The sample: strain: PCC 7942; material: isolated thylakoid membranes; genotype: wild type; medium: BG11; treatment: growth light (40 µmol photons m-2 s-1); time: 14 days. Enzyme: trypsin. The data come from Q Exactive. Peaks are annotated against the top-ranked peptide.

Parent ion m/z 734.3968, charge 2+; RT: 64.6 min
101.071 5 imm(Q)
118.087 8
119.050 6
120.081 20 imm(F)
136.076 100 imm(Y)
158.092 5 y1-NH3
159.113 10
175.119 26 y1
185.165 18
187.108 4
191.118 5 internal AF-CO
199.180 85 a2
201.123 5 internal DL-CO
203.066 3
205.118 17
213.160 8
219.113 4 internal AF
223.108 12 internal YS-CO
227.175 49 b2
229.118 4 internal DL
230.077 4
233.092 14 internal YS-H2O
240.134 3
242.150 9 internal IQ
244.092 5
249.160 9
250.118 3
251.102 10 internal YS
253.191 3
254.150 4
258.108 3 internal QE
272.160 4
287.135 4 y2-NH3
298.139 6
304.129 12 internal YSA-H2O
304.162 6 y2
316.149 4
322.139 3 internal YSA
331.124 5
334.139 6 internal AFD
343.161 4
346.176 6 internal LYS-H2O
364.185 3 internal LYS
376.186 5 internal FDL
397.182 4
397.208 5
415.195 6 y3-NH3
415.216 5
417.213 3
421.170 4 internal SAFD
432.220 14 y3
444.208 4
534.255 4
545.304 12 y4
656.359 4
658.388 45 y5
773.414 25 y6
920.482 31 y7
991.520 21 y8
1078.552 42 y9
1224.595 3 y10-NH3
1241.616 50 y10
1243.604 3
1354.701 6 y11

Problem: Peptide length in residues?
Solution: Number of residues: 12.

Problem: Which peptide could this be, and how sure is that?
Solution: ILYSAFDLIQER (almost certain)